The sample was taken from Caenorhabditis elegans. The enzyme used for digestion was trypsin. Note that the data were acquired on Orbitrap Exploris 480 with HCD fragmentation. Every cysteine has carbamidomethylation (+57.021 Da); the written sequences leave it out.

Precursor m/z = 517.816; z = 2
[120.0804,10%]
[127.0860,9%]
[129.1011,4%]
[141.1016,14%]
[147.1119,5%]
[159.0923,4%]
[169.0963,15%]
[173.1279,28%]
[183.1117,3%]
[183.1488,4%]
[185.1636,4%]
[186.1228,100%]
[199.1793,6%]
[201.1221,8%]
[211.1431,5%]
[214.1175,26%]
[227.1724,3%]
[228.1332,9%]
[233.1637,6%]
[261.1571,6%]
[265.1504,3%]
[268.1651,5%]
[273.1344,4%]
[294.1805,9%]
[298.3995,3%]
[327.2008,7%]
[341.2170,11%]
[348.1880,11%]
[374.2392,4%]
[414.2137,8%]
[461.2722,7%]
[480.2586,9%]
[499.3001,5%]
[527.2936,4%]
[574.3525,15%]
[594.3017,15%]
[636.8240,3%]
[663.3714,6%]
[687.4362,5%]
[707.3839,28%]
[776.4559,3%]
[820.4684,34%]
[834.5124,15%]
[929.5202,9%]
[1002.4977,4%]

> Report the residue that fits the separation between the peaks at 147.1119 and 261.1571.
A gap of 114.0452 fits asparagine (N), residue mass 114.0429.

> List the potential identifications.
SIFILLSNK
P(correct): 0.99
Lower-ranked matches: none in contention

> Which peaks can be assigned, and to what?
120.0804 [imm(F)], 129.1011 [y1-H2O], 147.1119 [y1], 173.1279 [a2], 183.1117 [b2-H2O], 201.1221 [b2], 261.1571 [y2], 348.1880 [b3], 374.2392 [IFI internal], 461.2722 [b4], 574.3525 [b5], 687.4362 [b6], 834.5124 [y7]

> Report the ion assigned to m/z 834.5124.
The identity of the m/z 834.5124 peak is y7: the last 7 residues (FILLSNK), charge 1+.